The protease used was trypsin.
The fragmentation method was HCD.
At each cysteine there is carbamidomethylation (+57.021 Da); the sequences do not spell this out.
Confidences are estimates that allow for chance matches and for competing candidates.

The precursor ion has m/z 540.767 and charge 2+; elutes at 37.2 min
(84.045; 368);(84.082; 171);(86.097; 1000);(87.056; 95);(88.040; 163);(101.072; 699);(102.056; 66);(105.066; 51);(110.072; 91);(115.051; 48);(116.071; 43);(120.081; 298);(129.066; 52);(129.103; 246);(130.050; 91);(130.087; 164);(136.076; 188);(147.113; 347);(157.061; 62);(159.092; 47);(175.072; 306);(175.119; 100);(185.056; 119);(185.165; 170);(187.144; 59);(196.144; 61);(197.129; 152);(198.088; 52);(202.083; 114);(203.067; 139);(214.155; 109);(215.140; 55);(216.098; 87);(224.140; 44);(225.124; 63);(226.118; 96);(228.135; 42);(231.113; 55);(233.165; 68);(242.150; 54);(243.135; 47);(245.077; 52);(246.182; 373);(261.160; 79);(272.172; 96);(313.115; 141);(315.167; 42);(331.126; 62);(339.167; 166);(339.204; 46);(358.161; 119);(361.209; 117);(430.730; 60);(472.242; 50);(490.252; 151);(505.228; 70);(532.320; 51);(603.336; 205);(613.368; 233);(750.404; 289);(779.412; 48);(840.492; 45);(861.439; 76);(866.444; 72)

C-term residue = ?
That is lysine (K).

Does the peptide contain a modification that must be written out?
Nope.

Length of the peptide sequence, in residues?
The peptide has 9 residues.

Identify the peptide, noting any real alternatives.
#1 DSQFLEDVK	0.99

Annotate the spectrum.
immonium L/I 86.097
immonium Q 101.072
y2 246.182
immonium E-H2O 84.045
y1 147.113
a2 175.072
immonium F 120.081
y6 750.404
y1-H2O 129.103
y5 603.336
immonium K-NH3 84.082
y1-NH3 130.087
a1 88.040
y4 490.252
b3-H2O 313.115
b2 203.067
LED internal 358.161
b2-H2O 185.056
y3 361.209
SQ internal 216.098
FL internal 261.160
y7-NH3 861.439
FLED internal 505.228
FL-CO internal 233.165
immonium E 102.056
LE-H2O internal 225.124
b3 331.126
y7-H2O++ 430.730
LE-CO internal 215.140
ED internal 245.077
SQ-H2O internal 198.088
y4-H2O 472.242
LE internal 243.135

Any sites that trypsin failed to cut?
There are none.

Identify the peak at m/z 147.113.
m/z 147.113 is assigned as y1, that is, the last residue (K), charge 1+.